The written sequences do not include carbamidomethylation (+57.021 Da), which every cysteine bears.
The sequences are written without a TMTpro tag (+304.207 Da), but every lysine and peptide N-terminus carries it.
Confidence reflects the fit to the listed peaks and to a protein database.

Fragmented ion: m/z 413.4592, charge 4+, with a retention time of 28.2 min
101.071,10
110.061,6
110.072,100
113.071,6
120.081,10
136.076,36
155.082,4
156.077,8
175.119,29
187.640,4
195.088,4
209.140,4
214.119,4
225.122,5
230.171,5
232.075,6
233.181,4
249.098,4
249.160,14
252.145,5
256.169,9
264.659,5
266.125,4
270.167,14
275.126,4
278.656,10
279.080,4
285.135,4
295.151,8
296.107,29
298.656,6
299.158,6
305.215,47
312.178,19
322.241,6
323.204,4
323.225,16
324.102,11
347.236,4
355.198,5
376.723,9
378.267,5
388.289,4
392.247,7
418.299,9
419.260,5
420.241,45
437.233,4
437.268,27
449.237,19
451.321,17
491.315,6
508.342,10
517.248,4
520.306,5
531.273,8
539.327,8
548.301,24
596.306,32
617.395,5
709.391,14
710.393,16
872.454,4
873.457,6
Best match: DQACYIFHHR, 99%
Formula: C67[13C]7H108N20[15N]2O19S; Precursor error: +1.2 ppm; Intensity explained: 63%; Protein match: Large ribosomal subunit protein mL37 (MRPL37, Q9BZE1); Taxon: Homo sapiens; Measured neutral mass: 1649.808 Da; Order not fixed by the main ion series: A3-C4
Assigned peaks:
- immonium Q, 101.071
- immonium H, 110.072
- immonium F, 120.081
- immonium Y, 136.076
- y1, 175.119
- y3++, 225.122
- int(AC), 232.075
- int(HH), 275.126
- int(FH), 285.135
- y2-NH3, 295.151
- int(CY-CO), 296.107
- y4++, 298.656
- intact tag, 305.215
- y2, 312.178
- int(CY), 324.102
- y5++, 355.198
- a1, 392.247
- b1, 420.241
- y3, 449.237
- a2, 520.306
- b2-NH3, 531.273
- b2, 548.301
- y4, 596.306
- y5, 709.391
- y6, 872.454

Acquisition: The material is from Homo sapiens. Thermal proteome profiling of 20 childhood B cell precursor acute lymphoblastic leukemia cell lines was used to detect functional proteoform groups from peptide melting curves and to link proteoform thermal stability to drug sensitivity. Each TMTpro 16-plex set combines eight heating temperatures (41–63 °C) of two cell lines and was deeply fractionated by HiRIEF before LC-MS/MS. Sample conditions: material: cells; health: childhood B cell precursor acute lymphoblastic leukemia; extract: soluble protein after heat treatment; fraction: 55. The peptides result from digestion with trypsin. Instrument used: Q Exactive HF. Fragmentation used: HCD.